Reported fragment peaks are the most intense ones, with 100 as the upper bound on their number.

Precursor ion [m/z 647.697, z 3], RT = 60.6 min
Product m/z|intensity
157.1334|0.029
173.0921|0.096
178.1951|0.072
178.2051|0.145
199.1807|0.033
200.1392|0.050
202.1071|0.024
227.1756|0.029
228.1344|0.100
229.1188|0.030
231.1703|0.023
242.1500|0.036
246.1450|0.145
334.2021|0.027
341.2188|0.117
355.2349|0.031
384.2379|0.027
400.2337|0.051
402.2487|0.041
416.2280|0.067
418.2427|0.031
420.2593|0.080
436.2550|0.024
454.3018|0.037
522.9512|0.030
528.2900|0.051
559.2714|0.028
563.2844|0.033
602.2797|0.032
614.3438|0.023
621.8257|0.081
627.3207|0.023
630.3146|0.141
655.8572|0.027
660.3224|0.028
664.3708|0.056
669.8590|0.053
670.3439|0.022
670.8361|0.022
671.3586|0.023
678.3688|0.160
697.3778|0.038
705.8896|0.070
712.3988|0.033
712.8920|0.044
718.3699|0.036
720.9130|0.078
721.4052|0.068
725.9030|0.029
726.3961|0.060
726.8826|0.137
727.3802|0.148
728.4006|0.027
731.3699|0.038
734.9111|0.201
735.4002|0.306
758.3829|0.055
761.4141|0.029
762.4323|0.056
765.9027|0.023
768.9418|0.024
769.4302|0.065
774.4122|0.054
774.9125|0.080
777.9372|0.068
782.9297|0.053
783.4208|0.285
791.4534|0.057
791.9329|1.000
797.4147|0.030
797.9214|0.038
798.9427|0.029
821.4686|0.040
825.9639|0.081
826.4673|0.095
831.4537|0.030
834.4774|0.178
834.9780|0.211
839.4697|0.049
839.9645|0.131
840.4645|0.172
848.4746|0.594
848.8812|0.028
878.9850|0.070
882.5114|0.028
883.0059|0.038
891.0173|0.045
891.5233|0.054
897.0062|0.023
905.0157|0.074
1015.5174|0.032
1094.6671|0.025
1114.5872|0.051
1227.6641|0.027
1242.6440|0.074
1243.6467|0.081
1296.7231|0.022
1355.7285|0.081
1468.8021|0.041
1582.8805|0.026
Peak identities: [(246.15, "y2 +IN"), (173.09, "b2 +TA"), (602.28, "b6"), (758.38, "b7 +R"), (1015.52, "b9 +KE"), (1114.59, "b10 +V"), (1242.64, "b11 +Q"), (621.83, "b11^2"), (1355.73, "b12 +L"), (678.37, "b12^2"), (1468.80, "b13 +I"), (734.91, "b13^2"), (791.93, "b14^2 +N"), (848.47, "b15^2 +I"), (905.02, "b16^2 +I"), (228.13, "y2-H2O"), (229.12, "y2-NH3"), (341.22, "y3-H2O"), (669.86, "b12-NH3^2"), (725.90, "b13-H2O^2"), (726.40, "b13-NH3^2"), (782.93, "b14-H2O^2"), (783.42, "b14-NH3^2"), (839.47, "b15-H2O^2"), (839.96, "b15-NH3^2"), (199.18, "LI-CO internal"), (227.18, "LI internal"), (242.15, "QL internal"), (355.23, "QLI internal"), (384.24, "NLR internal"), (454.30, "VQLI internal"), (840.46, "b15-NH3^2 iso1"), (1243.65, "b11 iso1")]
Suggested sequence: TASDNLRKEVQLINIIN (prob. 99%)
Mods: none | Formula: C83H145N25O28 | Calculated monoisotopic mass: 1940.0691 Da | Cleavages seen: 11 of 16 | From protein: Uncharacterized protein (LOC112291799, A0A2K1JIX3) | Measured neutral mass: 1940.069 Da | Stretches of unproven order: T1-A2, S3-L6, K8-E9

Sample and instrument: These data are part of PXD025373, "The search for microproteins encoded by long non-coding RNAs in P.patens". Organism: Physcomitrium patens. Sample details: material: gametophore; extract: endogenous peptides. The peptides were analyzed without enzymatic digestion. Precursors were fragmented using HCD; instrument: Q Exactive HF.